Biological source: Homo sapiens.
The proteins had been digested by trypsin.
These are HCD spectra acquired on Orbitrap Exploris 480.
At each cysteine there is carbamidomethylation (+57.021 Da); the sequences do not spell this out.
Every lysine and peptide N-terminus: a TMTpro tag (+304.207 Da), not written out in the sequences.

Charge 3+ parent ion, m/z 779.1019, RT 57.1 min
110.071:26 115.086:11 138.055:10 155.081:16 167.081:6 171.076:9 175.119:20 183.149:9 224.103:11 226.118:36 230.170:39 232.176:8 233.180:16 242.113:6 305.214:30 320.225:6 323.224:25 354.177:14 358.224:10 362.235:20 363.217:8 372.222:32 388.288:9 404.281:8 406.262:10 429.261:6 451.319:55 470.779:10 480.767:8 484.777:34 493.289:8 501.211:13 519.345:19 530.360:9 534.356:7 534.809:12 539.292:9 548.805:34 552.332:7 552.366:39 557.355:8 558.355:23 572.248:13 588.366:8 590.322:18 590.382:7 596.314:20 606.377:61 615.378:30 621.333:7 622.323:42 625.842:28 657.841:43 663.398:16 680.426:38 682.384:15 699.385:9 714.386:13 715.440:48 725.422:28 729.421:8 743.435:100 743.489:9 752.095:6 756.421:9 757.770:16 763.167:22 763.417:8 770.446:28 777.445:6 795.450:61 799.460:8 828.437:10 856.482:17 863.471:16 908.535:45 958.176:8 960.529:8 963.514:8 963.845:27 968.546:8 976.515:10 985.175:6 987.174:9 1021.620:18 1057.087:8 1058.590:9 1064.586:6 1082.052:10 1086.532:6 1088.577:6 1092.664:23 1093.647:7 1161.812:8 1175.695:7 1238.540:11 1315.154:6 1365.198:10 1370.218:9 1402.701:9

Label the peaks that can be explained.
451.319 y1+ | 552.366 y2+ | 680.426 y3+ | 795.450 y4+ | 908.535 y5+ | 1021.620 y6+ | 1092.664 y7+ | 406.262 b1+ | 519.345 b2+ | 606.377 b3+ | 743.435 b4+ | 372.222 b4++ | 968.546 b6+ | 484.777 b6++ | 548.805 b7++ | 622.323 b8++ | 657.841 b9++ | 714.386 b10++ | 828.437 b12++ | 534.356 y2-H2O+ | 663.398 y3-NH3+ | 777.445 y4-H2O+ | 1175.695 y8-CH4SO+ | 588.366 b3-H2O+ | 725.422 b4-H2O+ | 363.217 b4-H2O++ | 715.440 a4+ | 757.770 parent-CH4SO+++ | 226.118 PQ internal | 354.177 PQQ internal | 501.211 PQQM[+15.9949] internal | 572.248 PQQM[+15.9949]A internal | 110.071 imm(H) | 305.214 intact tag

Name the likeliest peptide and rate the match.
TLSHPQQM[+15.9949]ALLDQTK, probability 0.99

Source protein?
Talin-1 (TLN1, Q9Y490), residues 1752 to 1766.